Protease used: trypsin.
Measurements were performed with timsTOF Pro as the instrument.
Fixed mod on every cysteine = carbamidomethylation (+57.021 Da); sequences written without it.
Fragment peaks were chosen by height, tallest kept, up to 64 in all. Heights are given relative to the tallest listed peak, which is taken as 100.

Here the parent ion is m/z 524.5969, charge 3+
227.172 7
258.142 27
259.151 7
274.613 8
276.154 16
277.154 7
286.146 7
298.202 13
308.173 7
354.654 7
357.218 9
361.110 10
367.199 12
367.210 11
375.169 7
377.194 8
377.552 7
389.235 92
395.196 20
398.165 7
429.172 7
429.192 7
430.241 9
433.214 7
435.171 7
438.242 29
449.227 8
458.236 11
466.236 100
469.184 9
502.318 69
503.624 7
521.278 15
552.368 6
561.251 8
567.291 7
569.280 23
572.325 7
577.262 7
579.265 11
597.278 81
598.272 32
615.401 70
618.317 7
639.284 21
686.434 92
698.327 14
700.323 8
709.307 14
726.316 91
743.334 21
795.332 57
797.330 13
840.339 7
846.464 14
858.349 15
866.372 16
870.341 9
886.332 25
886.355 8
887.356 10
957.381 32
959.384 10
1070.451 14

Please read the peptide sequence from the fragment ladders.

The precursor has m/z 524.5969 and charge 3+, which gives a neutral mass of 1570.769 Da.

y series, read from the C-terminus, beginning at water plus a proton (19.018):
y2 276.154: +257.136 = a mass that would fit A + W, or E + K, or R + T
y3 389.235: +113.081 = L/I
y4 502.318: +113.083 = L/I
y5 615.401: +113.083 = L/I
y6 686.434: +71.033 = A
y7 846.464: +160.030 = C(+57.02)
Delta mass, final y ion to intact peptide (MH+): 725.31 = an unread stretch

Series: b; read from: N-terminus; start: a proton (1.007):
b(n) 258.142: +257.135 = a mass that would fit A + W, or E + K, or R + T
b(n) 395.196: +137.054 = H
b(n) 466.236: +71.040 = A
b(n) 597.278: +131.042 = M
b(n) 726.316: +129.038 = E
b(n) 957.381: +231.065 = a mass that would fit A + C(+57.02)

What the steps support is [257.135]HAMECALLL[257.136]; they leave the rest open. Mass does not tell L from I, so L stands for either.

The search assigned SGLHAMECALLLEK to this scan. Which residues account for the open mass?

SGL weighs 257.138, for the gap of 257.135.
EK weighs 257.138, for the gap of 257.136.
The peptide's calculated mass is 1570.785 Da.

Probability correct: 99%
What each peak is: int. LL at 227.172; b3 at 258.142; y2 at 276.154; b7-H2O^2 at 354.654; y3 at 389.235; b4 at 395.196; a5 at 438.242; int. CALL at 458.236; b5 at 466.236; int. HAME at 469.184; y4 at 502.318; a6 at 569.280; b6-H2O at 579.265; b6 at 597.278; y5 at 615.401; y6 at 686.434; b7 at 726.316; y7 at 846.464; b9 at 957.381